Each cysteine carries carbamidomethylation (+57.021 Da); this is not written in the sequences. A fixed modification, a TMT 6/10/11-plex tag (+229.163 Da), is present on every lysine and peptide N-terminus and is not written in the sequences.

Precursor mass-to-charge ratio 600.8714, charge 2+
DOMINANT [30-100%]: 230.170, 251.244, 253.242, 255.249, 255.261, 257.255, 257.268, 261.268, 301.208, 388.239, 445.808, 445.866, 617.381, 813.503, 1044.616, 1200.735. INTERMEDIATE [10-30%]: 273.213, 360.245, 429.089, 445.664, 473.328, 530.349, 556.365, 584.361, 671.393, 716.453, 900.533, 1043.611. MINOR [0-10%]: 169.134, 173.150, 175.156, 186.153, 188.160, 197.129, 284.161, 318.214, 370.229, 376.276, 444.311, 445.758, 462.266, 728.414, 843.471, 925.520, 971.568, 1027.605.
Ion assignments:
y1 376.276
y2 473.328
y3 530.349
y4 617.381
y5 716.453
y6 813.503
y7 900.533
b1 301.208
b2 388.239
b4 584.361
b5 671.393
b6 728.414
b2-H2O 370.229
a1 273.213
a2 360.245
a4 556.365
parent 1200.735
internal SPV 284.161
tag ion 230.170
Best hit: ASPVSGPK (firm, 99%)
Modifications: only the fixed ones | Elemental formula: C48[13C]8H95N11[15N]2O15 | Matched intensity: 44% | Backbone bonds with an ion: 7 of 7 | Peptide ends: one end was not made by the enzyme

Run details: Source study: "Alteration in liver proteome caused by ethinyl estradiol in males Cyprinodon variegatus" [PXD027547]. Sample species: Cyprinodon variegatus. Recorded for this sample: run type: fraction series; material: liver; sex: male; TMT mix: 5 ethinyl estradiol 100 ng/L pools and 5 solvent control (DMSO) pools; time: 7 days exposure. Protease for the digest: trypsin. Source instrument: LTQ Orbitrap Elite.